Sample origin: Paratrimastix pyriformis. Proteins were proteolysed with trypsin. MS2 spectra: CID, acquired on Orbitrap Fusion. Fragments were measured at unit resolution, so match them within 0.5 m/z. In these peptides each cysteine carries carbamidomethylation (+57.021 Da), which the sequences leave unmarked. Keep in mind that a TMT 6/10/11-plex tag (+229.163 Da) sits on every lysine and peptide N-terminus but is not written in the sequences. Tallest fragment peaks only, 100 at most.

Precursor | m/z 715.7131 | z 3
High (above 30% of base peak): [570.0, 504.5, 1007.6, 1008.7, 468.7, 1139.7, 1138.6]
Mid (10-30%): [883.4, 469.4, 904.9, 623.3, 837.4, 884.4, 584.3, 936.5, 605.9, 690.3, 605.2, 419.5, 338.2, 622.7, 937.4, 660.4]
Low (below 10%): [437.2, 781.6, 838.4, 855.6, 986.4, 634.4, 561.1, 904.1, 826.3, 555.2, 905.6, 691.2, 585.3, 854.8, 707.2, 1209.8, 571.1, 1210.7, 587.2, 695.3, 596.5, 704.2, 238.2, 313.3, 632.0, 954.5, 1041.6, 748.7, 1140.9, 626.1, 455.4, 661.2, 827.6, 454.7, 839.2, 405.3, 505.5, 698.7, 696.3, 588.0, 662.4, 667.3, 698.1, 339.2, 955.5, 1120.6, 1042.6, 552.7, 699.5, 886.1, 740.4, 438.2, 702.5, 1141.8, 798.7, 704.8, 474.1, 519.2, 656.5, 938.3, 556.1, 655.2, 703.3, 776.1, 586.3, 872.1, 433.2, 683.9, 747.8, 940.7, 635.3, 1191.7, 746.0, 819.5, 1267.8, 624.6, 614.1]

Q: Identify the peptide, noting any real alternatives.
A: M[+15.9949]LAEFVAPSAGLEFVYR
Confidence: 99%
Also possible: nothing close

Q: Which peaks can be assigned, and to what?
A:
- y(2), 338.2
- b(5)^2, 419.5
- y(3), 437.2
- y(3) iso1, 438.2
- b(6)^2 or y(8)-H2O^2, 468.7
- b(7)^2, 504.5
- b(8)^2, 552.7
- y(10)^2, 570.0
- y(4), 584.3
- y(4) iso1, 585.3
- y(11)^2, 605.2
- b(11)^2, 660.4
- b(4), 690.3
- b(4) iso1, 691.2
- b(13)^2, 781.6
- y(6), 826.3
- b(5), 837.4
- b(5) iso1, 838.4
- y(7), 883.4
- b(15)^2, 904.9
- b(6), 936.5
- b(6) iso1, 937.4
- y(8), 954.5
- y(8) iso1, 955.5
- b(7), 1007.6
- b(7) iso1, 1008.7
- y(9), 1041.6
- y(9) iso1, 1042.6
- y(10), 1138.6
- y(11), 1209.8